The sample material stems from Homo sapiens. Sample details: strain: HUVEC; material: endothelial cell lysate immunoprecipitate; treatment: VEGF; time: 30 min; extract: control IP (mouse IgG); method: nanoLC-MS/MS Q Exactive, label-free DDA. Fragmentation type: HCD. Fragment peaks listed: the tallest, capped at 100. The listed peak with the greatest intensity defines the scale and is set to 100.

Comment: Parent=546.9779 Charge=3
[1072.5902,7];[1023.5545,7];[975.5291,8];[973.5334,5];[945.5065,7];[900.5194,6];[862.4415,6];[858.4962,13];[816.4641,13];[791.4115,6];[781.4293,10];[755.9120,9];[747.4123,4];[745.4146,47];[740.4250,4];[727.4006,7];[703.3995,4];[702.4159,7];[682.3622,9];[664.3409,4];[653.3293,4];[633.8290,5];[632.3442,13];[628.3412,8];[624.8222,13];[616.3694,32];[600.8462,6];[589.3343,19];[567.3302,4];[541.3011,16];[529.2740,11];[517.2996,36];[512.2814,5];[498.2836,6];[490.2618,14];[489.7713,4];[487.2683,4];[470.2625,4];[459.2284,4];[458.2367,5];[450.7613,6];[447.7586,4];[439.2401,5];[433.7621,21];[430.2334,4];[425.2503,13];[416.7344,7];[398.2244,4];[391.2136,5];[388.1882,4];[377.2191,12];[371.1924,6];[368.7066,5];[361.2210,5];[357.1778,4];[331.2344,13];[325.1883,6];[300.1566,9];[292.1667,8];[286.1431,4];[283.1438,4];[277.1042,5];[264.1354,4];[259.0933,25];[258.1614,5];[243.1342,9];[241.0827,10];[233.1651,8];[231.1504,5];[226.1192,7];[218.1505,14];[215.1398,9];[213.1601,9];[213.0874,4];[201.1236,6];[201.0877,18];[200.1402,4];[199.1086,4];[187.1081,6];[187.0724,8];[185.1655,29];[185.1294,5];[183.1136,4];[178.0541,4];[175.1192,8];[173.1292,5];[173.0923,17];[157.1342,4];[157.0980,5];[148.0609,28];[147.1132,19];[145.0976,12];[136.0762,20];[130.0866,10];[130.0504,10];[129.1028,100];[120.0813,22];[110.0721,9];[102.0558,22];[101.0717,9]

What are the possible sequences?
KFYKDVLEVGELAK
P(correct): 99%

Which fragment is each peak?
147.1132 y(1), 218.1505 y(2), 331.2344 y(3), 517.2996 y(5), 616.3694 y(6), 745.4146 y(7), 858.4962 y(8), 1072.5902 y(10), 600.8462 y(11)++, 755.9120 y(13)++, 439.2401 b(3), 567.3302 b(4), 682.3622 b(5), 781.4293 b(6), 391.2136 b(6)++, 447.7586 b(7)++, 1023.5545 b(8), 512.2814 b(8)++, 129.1028 y(1)-H2O, 130.0866 y(1)-NH3, 200.1402 y(2)-H2O, 201.1236 y(2)-NH3, 727.4006 y(7)-H2O, 258.1614 b(2)-H2O, 664.3409 b(5)-H2O, 541.3011 precursor-NH3+++, 286.1431 int(EVG), 300.1566 int(GEL), 371.1924 int(GELA), 102.0558 immonium E, 120.0813 immonium F, 136.0762 immonium Y

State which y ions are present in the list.
y1, y2, y3, y5, y6, y7, y8, y10, y11 and y13.

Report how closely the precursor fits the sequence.
Calc. m/z 546.9749, error +5.5 ppm.